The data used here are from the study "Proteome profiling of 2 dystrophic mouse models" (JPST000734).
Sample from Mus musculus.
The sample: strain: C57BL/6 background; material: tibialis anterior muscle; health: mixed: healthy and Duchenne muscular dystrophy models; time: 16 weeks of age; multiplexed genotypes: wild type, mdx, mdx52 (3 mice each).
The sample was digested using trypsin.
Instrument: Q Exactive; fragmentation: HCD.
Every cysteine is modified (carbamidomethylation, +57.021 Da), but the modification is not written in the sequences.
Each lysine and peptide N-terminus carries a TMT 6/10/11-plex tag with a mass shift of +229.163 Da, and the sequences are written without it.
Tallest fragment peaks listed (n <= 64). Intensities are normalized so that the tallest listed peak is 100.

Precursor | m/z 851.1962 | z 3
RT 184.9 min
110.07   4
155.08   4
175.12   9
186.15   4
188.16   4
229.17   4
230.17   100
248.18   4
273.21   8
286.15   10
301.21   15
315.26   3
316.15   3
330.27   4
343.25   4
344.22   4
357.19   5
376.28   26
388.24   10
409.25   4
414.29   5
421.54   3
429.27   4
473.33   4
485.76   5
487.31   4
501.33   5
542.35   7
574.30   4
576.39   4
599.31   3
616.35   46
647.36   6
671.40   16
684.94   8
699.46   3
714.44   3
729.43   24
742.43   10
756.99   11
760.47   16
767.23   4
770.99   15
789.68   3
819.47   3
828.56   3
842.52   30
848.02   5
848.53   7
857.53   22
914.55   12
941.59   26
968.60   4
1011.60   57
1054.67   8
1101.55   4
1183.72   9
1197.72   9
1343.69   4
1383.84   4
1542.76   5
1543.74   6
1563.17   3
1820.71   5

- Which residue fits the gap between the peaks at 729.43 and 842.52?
  The gap amounts to 113.09; the matching residue is leucine or isoleucine (L/I) at residue mass 113.08.

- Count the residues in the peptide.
  18 residues in total.

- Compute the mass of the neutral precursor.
  It is 2550.567 Da, since (m/z − 1.00728) × 3 gives that value.

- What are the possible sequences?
  #1 ASIDILVIEKPGPPSSIK | high

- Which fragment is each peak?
  internal PG at 155.08, cleaved tag at 230.17, a1 at 273.21, b1 at 301.21, internal SID at 316.15, y1 at 376.28, b2 at 388.24, y6²⁺ at 429.27, a3 at 473.33, internal EK at 487.31, b3 at 501.33, y3 at 576.39, b4 at 616.35, y9²⁺ at 684.94, internal VIEK at 699.46, b5 at 729.43, y5 at 760.47, b10²⁺ at 770.99, b6 at 842.52, b12²⁺ at 848.02, b12²⁺ M+1 at 848.53, y6 at 857.53, y7 at 914.55, b7 at 941.59, y8 at 1011.60, b8 at 1054.67, b9 at 1183.72

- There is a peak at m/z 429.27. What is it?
  m/z 429.27 represents y6²⁺, namely the last 6 residues (PPSSIK), charge 2+.